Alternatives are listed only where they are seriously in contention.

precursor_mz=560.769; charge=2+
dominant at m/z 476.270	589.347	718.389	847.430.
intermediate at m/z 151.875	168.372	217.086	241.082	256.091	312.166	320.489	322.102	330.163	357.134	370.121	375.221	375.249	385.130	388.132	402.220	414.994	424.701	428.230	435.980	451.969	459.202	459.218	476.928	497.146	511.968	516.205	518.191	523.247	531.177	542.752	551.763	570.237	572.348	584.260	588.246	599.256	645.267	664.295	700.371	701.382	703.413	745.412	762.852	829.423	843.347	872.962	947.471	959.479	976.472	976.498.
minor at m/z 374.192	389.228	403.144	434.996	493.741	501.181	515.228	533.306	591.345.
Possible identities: {"GSEEELTDIK": "99%"}
Modifications: none; Formula: C46H77N11O21; Calculated monoisotopic mass: 1119.5295 Da; Explained intensity: 52%; Bond coverage: 6 of 9; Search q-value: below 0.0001; Protein's organism: Bos taurus; Precursor neutral mass: 1119.523 Da; Residues the ladder does not order: G1-S2, D8-K10
Peak annotations: 256.091: b3-H2O; 330.163: int(LTD); 370.121: int(EEE-H2O); 375.221: y3; 385.130: b4-H2O; 388.132: int(EEE); 403.144: b4; 459.202: int(ELTD); 476.270: y4; 523.247: y9-H2O^2+; 551.763: precursor-H2O^2+; 589.347: y5; 645.267: b6; 700.371: y6-H2O; 718.389: y6; 829.423: y7-H2O; 847.430: y7; 976.472: y8

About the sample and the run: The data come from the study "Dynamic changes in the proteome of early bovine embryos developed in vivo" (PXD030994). Species of origin: Bos taurus. Sample details: strain: Holstein (donor dams); material: pooled embryos; setting: developed in vivo; time: blastocyst. Proteolysis was carried out with trypsin. Measured on timsTOF Pro.